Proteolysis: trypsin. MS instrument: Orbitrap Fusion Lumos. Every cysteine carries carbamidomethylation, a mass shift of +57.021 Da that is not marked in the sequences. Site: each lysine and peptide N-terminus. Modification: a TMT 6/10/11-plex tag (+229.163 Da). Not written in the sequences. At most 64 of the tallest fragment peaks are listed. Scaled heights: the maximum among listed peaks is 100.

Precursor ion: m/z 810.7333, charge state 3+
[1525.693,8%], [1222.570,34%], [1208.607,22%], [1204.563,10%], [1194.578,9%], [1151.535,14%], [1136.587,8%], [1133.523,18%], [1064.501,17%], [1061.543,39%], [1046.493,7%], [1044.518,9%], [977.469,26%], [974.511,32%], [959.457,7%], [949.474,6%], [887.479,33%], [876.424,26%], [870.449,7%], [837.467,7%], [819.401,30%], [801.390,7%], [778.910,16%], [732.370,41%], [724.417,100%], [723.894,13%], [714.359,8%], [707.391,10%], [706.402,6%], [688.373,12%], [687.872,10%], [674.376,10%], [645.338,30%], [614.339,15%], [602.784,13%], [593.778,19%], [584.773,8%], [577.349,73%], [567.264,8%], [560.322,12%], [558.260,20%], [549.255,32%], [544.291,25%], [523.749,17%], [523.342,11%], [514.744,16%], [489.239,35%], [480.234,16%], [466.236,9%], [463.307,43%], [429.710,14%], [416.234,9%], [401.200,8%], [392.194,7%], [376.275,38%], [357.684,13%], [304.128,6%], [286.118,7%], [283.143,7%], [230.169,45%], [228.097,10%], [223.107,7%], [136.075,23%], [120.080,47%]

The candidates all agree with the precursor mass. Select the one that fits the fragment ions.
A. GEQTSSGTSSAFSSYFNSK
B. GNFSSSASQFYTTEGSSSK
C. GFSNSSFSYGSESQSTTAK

Choice A (GEQTSSGTSSAFSSYFNSK). Matched fragment ions of the b and y series: 18 for A, 3 for B and 1 for C.

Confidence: 99%
Assigned peaks: y4+ 724.417, y3+ 577.349, imm F 120.080, tag ion 230.169, y2+ 463.307, b5+ 732.370, y7+ 1061.543, y1+ 376.275, b11+ 1222.570, y5+ 887.479, y6+ 974.511, b4+ 645.338, b6+ 819.401, b7+ 876.424, b8+ 977.469, b3+ 544.291, imm Y 136.075, y8+ 1208.607, b10-H2O+ 1133.523, b9+ 1064.501, b10+ 1151.535, y3-NH3+ 560.322, b11-H2O+ 1204.563, y4-NH3+ 707.391, b2+ 416.234, y7-NH3+ 1044.518, a11+ 1194.578, b14-H2O+ 1525.693, b5-H2O+ 714.359, y5-NH3+ 870.449, b6-H2O+ 801.390, b8-H2O+ 959.457, b9-H2O+ 1046.493, a8+ 949.474, y4-H2O+ 706.402